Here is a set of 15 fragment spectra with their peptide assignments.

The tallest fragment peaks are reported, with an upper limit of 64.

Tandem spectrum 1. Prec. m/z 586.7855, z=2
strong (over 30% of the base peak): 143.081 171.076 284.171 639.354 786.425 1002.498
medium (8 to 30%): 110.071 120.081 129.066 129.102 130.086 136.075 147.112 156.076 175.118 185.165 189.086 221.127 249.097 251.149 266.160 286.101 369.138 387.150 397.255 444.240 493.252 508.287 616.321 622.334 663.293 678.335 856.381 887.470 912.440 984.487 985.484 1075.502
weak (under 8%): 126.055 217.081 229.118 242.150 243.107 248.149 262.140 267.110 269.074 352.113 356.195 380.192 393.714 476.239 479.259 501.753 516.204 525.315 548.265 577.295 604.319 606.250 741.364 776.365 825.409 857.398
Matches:
* [Acetyl]-QDTFNQLHK (prob. 99%)
PTMs: acetylation on the N-terminus
Calculated monoisotopic mass: 1171.5622 Da
Matched intensity: 69%
Order not fixed by the main ion series: none
Annotated peaks: 147.112 y1, 284.171 y2, 397.255 y3, 525.315 y4, 639.354 y5, 786.425 y6, 393.714 y6++, 887.470 y7, 444.240 y7++, 1002.498 y8, 501.753 y8++, 171.076 b1, 286.101 b2, 387.150 b3, 129.102 y1-H2O, 130.086 y1-NH3, 266.160 y2-H2O, 508.287 y4-NH3, 622.334 y5-NH3, 984.487 y8-H2O, 269.074 b2-NH3, 369.138 b3-H2O, 516.204 b4-H2O, 143.081 a1, 189.086 int DT-CO, 217.081 int DT, 242.150 int QL, 243.107 int NQ, 251.149 int LH, 493.252 int NQLH, 110.071 Imm-H, 120.081 Imm-F, 985.484 y8-H2O iso1

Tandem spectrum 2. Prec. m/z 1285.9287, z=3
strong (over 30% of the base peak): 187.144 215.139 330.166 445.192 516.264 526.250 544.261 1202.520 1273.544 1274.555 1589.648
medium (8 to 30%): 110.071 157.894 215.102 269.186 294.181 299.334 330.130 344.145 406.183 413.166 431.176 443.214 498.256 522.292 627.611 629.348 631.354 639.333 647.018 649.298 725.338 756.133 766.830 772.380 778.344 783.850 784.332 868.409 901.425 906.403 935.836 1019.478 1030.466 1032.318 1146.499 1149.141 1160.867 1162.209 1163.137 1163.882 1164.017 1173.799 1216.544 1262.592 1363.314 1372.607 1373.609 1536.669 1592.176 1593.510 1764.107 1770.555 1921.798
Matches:
* TLDDVIQTGVDNPGHPYIMTVGC[Carbamidomethyl]VAGDEESYEVFK (prob. 90%)
PTMs: carbamidomethylation on C23
Calculated monoisotopic mass: 3854.7655 Da
Matched intensity: 61%
Order not fixed by the main ion series: T1-L2, I6-V21, G26-D27, S30-Y31, E32-V33, F34-K35
Annotated peaks: 294.181 y2, 522.292 y4, 772.380 y6, 901.425 y7, 1030.466 y8, 1202.520 y10, 1273.544 y11, 1372.607 y12, 766.830 y13++, 1589.648 y14, 215.139 b2, 330.166 b3, 445.192 b4, 544.261 b5, 526.250 b5-H2O, 639.333 b6-H2O, 187.144 a2, 516.264 a5, 215.102 int DV, 330.130 int DDV, 344.145 int LDD, 406.183 int NPGH, 443.214 int LDDV, 110.071 Imm-H, 1274.555 y11 iso1, 1373.609 y12 iso1

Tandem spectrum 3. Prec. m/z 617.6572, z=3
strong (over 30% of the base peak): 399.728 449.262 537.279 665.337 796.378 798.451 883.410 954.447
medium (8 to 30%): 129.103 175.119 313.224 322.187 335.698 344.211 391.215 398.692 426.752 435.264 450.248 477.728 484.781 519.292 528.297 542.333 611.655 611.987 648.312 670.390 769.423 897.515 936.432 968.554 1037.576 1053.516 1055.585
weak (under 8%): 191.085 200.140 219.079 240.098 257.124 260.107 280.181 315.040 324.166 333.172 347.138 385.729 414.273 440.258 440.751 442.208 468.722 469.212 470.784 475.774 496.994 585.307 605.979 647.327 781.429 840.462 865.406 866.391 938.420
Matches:
* KALTQQQVASMQSQFR (prob. 99%)
PTMs: none
Calculated monoisotopic mass: 1849.9469 Da
Matched intensity: 88%
Order not fixed by the main ion series: K1-A2
Annotated peaks: 175.119 y1, 322.187 y2, 450.248 y3, 537.279 y4, 665.337 y5, 333.172 y5++, 796.378 y6, 398.692 y6++, 883.410 y7, 442.208 y7++, 954.447 y8, 477.728 y8++, 1053.516 y9, 200.140 b2, 313.224 b3, 414.273 b4, 542.333 b5, 670.390 b6, 335.698 b6++, 798.451 b7, 399.728 b7++, 897.515 b8, 449.262 b8++, 968.554 b9, 484.781 b9++, 1055.585 b10, 528.297 b10++, 647.327 y5-H2O, 648.312 y5-NH3, 324.166 y5-H2O++, 865.406 y7-H2O, 866.391 y7-NH3, 936.432 y8-H2O, 468.722 y8-H2O++, 469.212 y8-NH3++, 781.429 b7-NH3, 391.215 b7-NH3++, 440.258 b8-H2O++, 440.751 b8-NH3++, 475.774 b9-H2O++, 1037.576 b10-H2O, 519.292 b10-H2O++, 585.307 b11-NH3++, 611.655 prec-H2O+++, 611.987 prec-NH3+++, 191.085 int SM-CO, 219.079 int SM, 257.124 int QQ, 260.107 int MQ, 347.138 int SMQ

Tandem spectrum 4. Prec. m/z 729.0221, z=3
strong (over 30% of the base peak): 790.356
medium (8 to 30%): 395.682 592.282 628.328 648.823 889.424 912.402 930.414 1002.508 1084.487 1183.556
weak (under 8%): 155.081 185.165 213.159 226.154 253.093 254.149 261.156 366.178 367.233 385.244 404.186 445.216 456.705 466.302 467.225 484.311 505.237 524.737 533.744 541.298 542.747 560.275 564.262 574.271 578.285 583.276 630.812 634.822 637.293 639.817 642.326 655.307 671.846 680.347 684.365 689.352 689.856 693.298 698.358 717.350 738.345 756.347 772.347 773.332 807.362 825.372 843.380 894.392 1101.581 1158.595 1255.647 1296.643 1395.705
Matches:
* DHLTSTTSSPGVIVPESSENK (prob. 99%)
PTMs: none
Calculated monoisotopic mass: 2184.0546 Da
Matched intensity: 89%
Order not fixed by the main ion series: D1-H2, S5-T6, S17-E19, N20-K21
Annotated peaks: 261.156 y2, 564.262 y5, 693.298 y6, 790.356 y7, 395.682 y7++, 889.424 y8, 445.216 y8++, 1002.508 y9, 1101.581 y10, 1158.595 y11, 1255.647 y12, 628.328 y12++, 671.846 y13++, 253.093 b2, 366.178 b3, 467.225 b4, 655.307 b6, 756.347 b7, 843.380 b8, 930.414 b9, 1084.487 b11, 542.747 b11++, 1183.556 b12, 592.282 b12++, 1296.643 b13, 648.823 b13++, 1395.705 b14, 698.358 b14++, 772.347 y7-H2O, 773.332 y7-NH3, 637.293 b6-H2O, 738.345 b7-H2O, 825.372 b8-H2O, 912.402 b9-H2O, 456.705 b9-H2O++, 505.237 b10-H2O++, 533.744 b11-H2O++, 583.276 b12-H2O++, 639.817 b13-H2O++, 689.352 b14-H2O++, 155.081 int PG, 185.165 int VI-CO, 213.159 int VI, 254.149 int PGV, 367.233 int PGVI, 466.302 int PGVIV, 689.856 b14-H2O++ iso1

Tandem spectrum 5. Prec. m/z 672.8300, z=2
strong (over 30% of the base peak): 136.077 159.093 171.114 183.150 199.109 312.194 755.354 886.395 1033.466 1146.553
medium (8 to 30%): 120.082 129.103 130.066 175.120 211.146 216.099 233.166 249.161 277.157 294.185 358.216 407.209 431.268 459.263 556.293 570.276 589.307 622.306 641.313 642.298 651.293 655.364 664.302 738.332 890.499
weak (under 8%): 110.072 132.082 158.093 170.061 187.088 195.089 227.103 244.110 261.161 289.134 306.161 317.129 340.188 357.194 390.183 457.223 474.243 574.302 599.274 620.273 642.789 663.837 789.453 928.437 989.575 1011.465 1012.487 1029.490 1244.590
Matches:
* TPLFMNAYTMR (prob. 99%)
PTMs: none
Calculated monoisotopic mass: 1343.6366 Da
Matched intensity: 69%
Order not fixed by the main ion series: none
Annotated peaks: 175.120 y1, 306.161 y2, 407.209 y3, 570.276 y4, 641.313 y5, 755.354 y6, 886.395 y7, 1033.466 y8, 1146.553 y9, 622.306 y10++, 199.109 b2, 312.194 b3, 459.263 b4, 158.093 y1-NH3, 289.134 y2-NH3, 390.183 y3-NH3, 738.332 y6-NH3, 294.185 b3-H2O, 171.114 a2, 431.268 a4, 183.150 int PL-CO, 211.146 int PL, 233.166 int LF-CO, 261.161 int LF, 317.129 int MNA, 358.216 int PLF, 120.082 Imm-F, 136.077 Imm-Y

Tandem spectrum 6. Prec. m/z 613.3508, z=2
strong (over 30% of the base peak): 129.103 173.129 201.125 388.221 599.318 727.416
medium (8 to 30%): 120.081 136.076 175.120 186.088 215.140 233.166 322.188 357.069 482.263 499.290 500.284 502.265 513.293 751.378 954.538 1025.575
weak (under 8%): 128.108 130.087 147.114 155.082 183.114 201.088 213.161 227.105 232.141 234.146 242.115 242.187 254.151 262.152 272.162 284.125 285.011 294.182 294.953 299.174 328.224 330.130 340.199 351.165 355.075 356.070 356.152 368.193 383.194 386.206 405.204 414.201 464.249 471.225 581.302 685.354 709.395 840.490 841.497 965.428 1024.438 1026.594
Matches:
* SLANLKPNPGSK (prob. 99%)
PTMs: none
Calculated monoisotopic mass: 1224.6826 Da
Matched intensity: 66%
Order not fixed by the main ion series: S1-L2, P9-G10
Annotated peaks: 147.114 y1, 234.146 y2, 388.221 y4, 502.265 y5, 599.318 y6, 727.416 y7, 840.490 y8, 954.538 y9, 1025.575 y10, 513.293 y10++, 201.125 b2, 272.162 b3, 386.206 b4, 499.290 b5, 129.103 y1-H2O, 130.087 y1-NH3, 581.302 y6-H2O, 183.114 b2-H2O, 254.151 b3-H2O, 368.193 b4-H2O, 482.263 b5-NH3, 173.129 a2, 155.082 int PG, 186.088 int AN, 242.115 int PGS, 242.187 int LK, 299.174 int LAN, 340.199 int KPN

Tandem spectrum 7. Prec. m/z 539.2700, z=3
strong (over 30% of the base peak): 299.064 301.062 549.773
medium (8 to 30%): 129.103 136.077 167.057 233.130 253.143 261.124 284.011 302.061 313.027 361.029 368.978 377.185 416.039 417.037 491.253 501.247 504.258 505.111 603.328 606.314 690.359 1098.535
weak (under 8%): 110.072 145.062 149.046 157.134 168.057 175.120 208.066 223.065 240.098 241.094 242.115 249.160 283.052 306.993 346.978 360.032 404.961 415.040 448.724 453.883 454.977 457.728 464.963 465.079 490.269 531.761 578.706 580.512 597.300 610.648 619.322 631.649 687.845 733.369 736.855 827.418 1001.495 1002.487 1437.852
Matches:
* SGPYIPSSHSVSGGQR (prob. 99%)
PTMs: none
Calculated monoisotopic mass: 1614.7750 Da
Matched intensity: 36%
Order not fixed by the main ion series: S1-G2, S12-Q15
Annotated peaks: 175.120 y1, 504.258 y5, 603.328 y6, 690.359 y7, 827.418 y8, 457.728 y9++, 1001.495 y10, 501.247 y10++, 1098.535 y11, 549.773 y11++, 606.314 y12++, 687.845 y13++, 491.253 y14+++, 145.062 b2, 242.115 b3, 448.724 y9-H2O++, 597.300 b6-H2O, 110.072 Imm-H, 136.077 Imm-Y

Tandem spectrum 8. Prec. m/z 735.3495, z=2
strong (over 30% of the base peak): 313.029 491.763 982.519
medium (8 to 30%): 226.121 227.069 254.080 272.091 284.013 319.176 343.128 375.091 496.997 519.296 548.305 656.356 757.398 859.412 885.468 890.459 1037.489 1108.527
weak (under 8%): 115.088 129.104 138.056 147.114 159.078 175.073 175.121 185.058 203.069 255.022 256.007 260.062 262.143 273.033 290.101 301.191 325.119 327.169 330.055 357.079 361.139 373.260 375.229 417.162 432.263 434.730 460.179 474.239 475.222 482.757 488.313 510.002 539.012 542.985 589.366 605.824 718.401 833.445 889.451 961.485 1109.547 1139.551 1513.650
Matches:
* [Acetyl]-GC[Carbamidomethyl]DLPQTHSLGSR (prob. 99%)
PTMs: acetylation on the N-terminus and carbamidomethylation on C2
Calculated monoisotopic mass: 1468.6729 Da
Matched intensity: 44%
Order not fixed by the main ion series: G1-C2, G11-S12
Annotated peaks: 175.121 y1, 319.176 y3, 432.263 y4, 519.296 y5, 656.356 y6, 757.398 y7, 885.468 y8, 982.519 y9, 491.763 y9++, 548.305 y10++, 605.824 y11++, 482.757 y9-H2O++, 226.121 int PQ, 327.169 int PQT

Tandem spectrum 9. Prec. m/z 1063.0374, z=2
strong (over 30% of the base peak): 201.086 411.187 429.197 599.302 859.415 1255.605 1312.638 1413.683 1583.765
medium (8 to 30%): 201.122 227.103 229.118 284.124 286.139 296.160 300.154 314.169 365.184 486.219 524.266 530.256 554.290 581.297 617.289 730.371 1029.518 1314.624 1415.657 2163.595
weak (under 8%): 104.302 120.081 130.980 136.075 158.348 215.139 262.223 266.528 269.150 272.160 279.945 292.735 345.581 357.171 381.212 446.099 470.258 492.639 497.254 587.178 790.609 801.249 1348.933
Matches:
* EALDLGITGPEGIEISRPEE (prob. 99%)
PTMs: none
Calculated monoisotopic mass: 2124.0586 Da
Matched intensity: 75%
Order not fixed by the main ion series: E1-A2, L5-G6, P10-E11, G12-I13, R17-E20
Annotated peaks: 530.256 y4, 617.289 y5, 730.371 y6, 859.415 y7, 1029.518 y9, 1255.605 y11, 1312.638 y12, 1413.683 y13, 201.086 b2, 314.169 b3, 429.197 b4, 599.302 b6, 296.160 b3-H2O, 411.187 b4-H2O, 524.266 b5-H2O, 581.297 b6-H2O, 201.122 int IS, 215.139 int IT, 227.103 int PE, 229.118 int LD, 272.160 int GIT, 284.124 int GPE, 286.139 int DLG, 300.154 int ALD

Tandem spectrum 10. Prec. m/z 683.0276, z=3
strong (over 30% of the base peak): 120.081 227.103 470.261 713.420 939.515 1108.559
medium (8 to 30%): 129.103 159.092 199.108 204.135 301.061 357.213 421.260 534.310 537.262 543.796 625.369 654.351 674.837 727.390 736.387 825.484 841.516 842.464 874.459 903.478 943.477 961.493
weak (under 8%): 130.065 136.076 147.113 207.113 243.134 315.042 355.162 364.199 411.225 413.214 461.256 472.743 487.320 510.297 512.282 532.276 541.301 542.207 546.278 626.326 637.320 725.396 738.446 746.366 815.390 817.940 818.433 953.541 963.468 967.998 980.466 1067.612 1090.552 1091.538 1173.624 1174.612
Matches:
* KLGNQWFSFPEPEALVGK (prob. 99%)
PTMs: none
Calculated monoisotopic mass: 2046.0575 Da
Matched intensity: 70%
Order not fixed by the main ion series: K1-W6, P12-E13, A14-V16
Annotated peaks: 147.113 y1, 204.135 y2, 487.320 y5, 713.420 y7, 357.213 y7++, 842.464 y8, 939.515 y9, 470.261 y9++, 543.796 y10++, 1173.624 y11, 727.390 b6, 364.199 b6++, 874.459 b7, 961.493 b8, 1108.559 b9, 129.103 y1-H2O, 461.256 y9-H2O++, 943.477 b8-H2O, 1090.552 b9-H2O, 1091.538 b9-NH3, 199.108 int PE-CO, 227.103 int PE, 411.225 int PEAL, 413.214 int LGNQ, 510.297 int PEALV, 637.320 int PEPEAL, 120.081 Imm-F, 159.092 Imm-W

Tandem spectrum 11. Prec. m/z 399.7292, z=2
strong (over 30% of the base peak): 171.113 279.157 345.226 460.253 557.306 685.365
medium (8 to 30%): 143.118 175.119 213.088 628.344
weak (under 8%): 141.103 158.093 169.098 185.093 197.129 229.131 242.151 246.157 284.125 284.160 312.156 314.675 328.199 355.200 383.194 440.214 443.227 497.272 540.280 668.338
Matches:
* LGAPDVAR (prob. 99%)
PTMs: none
Calculated monoisotopic mass: 797.4396 Da
Matched intensity: 98%
Order not fixed by the main ion series: none
Annotated peaks: 175.119 y1, 246.157 y2, 345.226 y3, 460.253 y4, 557.306 y5, 279.157 y5++, 628.344 y6, 314.675 y6++, 685.365 y7, 171.113 b2, 242.151 b3, 158.093 y1-NH3, 229.131 y2-NH3, 328.199 y3-NH3, 443.227 y4-NH3, 540.280 y5-NH3, 668.338 y7-NH3, 143.118 a2, 141.103 int AP-CO, 169.098 int AP, 185.093 int PD-CO, 213.088 int PD, 284.125 int APD, 312.156 int PDV, 383.194 int APDV

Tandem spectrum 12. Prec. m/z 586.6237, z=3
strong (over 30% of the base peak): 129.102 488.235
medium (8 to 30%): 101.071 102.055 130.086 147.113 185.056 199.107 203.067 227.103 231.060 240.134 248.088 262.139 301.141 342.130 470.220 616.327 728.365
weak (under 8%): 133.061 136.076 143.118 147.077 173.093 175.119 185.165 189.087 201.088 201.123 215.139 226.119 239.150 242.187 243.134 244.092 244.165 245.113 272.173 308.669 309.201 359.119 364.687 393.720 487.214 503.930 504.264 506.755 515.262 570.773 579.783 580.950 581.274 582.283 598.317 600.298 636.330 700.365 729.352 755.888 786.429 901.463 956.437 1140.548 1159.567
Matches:
* DDQKIEQDGIKPEDK (prob. 99%)
PTMs: none
Calculated monoisotopic mass: 1756.8479 Da
Matched intensity: 77%
Order not fixed by the main ion series: G9-I10, P12-E13
Annotated peaks: 147.113 y1, 262.139 y2, 488.235 y4, 616.327 y5, 308.669 y5++, 786.429 y7, 393.720 y7++, 901.463 y8, 515.262 y9++, 579.783 y10++, 636.330 y11++, 700.365 y12++, 231.060 b2, 359.119 b3, 487.214 b4, 600.298 b5, 729.352 b6, 129.102 y1-H2O, 130.086 y1-NH3, 245.113 y2-NH3, 470.220 y4-H2O, 598.317 y5-H2O, 506.755 y9-NH3++, 1140.548 y10-H2O, 570.773 y10-H2O++, 755.888 y13-NH3++, 582.283 b5-H2O, 203.067 a2, 580.950 prec-NH3+++, 199.107 int PE-CO, 215.139 int IE-CO, 227.103 int PE, 242.187 int KI, 243.134 int IE, 244.092 int DQ, 342.130 int PED, 101.071 Imm-Q, 102.055 Imm-E

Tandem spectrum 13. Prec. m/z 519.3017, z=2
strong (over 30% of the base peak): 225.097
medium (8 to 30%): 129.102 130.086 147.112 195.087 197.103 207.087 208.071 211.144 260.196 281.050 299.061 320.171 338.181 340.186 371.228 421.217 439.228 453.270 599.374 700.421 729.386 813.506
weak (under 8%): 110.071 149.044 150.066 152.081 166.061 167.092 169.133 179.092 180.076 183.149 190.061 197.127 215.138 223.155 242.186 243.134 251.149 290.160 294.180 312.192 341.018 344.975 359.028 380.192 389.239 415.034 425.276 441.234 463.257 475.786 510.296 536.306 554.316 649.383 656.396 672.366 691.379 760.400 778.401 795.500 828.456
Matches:
* SHLTPLELK (prob. 99%)
PTMs: none
Calculated monoisotopic mass: 1036.5917 Da
Matched intensity: 68%
Order not fixed by the main ion series: P5-L6
Annotated peaks: 147.112 y1, 260.196 y2, 389.239 y3, 599.374 y5, 700.421 y6, 813.506 y7, 475.786 y8++, 225.097 b2, 338.181 b3, 439.228 b4, 778.401 b7, 129.102 y1-H2O, 130.086 y1-NH3, 242.186 y2-H2O, 371.228 y3-H2O, 795.500 y7-H2O, 207.087 b2-H2O, 320.171 b3-H2O, 421.217 b4-H2O, 760.400 b7-H2O, 197.103 a2, 510.296 prec-H2O++, 183.149 int PL-CO, 197.127 int LT-H2O, 211.144 int PL, 215.138 int LT, 223.155 int HL-CO, 243.134 int LE, 251.149 int HL, 294.180 int LTP-H2O, 312.192 int LTP, 340.186 int PLE, 425.276 int LTPL, 441.234 int TPLE, 453.270 int PLEL, 110.071 Imm-H

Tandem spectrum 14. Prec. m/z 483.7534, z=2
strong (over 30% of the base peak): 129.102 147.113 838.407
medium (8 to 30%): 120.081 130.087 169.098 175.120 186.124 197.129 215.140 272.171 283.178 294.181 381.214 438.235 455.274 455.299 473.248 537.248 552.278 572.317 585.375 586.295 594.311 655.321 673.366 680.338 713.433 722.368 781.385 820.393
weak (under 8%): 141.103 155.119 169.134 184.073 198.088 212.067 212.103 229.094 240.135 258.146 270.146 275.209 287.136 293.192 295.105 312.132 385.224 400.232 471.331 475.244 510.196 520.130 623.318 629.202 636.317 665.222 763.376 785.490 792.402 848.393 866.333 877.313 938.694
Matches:
* KGTGANGSFK (prob. 99%)
PTMs: none
Calculated monoisotopic mass: 965.4930 Da
Matched intensity: 57%
Order not fixed by the main ion series: none
Annotated peaks: 147.113 y1, 294.181 y2, 381.214 y3, 438.235 y4, 552.278 y5, 623.318 y6, 680.338 y7, 781.385 y8, 838.407 y9, 186.124 b2, 586.295 b7, 820.393 b9, 129.102 y1-H2O, 130.087 y1-NH3, 763.376 y8-H2O, 169.098 b2-NH3, 270.146 b3-NH3, 655.321 b8-H2O, 792.402 a9, 475.244 prec-NH3++, 287.136 int GTGA, 120.081 Imm-F

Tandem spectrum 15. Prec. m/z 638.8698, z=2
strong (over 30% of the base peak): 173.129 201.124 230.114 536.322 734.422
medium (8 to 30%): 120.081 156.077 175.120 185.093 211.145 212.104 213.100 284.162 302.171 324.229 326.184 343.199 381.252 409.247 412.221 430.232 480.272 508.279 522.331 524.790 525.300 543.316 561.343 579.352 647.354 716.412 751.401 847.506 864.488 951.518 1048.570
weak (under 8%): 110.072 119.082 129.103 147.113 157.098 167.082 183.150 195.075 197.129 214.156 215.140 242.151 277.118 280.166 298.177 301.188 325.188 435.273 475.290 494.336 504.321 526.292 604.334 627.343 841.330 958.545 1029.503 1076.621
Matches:
* SLTQLPTPLLGH (prob. 99%)
PTMs: none
Calculated monoisotopic mass: 1275.7187 Da
Matched intensity: 70%
Order not fixed by the main ion series: S1-L2, P6-T7, P8-L9
Annotated peaks: 156.077 y1, 213.100 y2, 326.184 y3, 536.322 y5, 734.422 y7, 847.506 y8, 1076.621 y10, 201.124 b2, 302.171 b3, 430.232 b4, 543.316 b5, 716.412 y7-H2O, 958.545 y9-NH3, 284.162 b3-H2O, 412.221 b4-H2O, 525.300 b5-H2O, 526.292 b5-NH3, 173.129 a2, 183.150 int LP-CO, 197.129 int LT-H2O, 211.145 int LP, 212.104 int TQ-H2O, 214.156 int QL-CO, 215.140 int LT, 230.114 int TQ, 242.151 int QL, 324.229 int PLL, 325.188 int LTQ-H2O, 343.199 int LTQ, 381.252 int PLLG, 409.247 int LPTP, 522.331 int PTPLL, 579.352 int PTPLLG, 110.072 Imm-H

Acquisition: Species of origin: Homo sapiens. Fragmentation technique: HCD.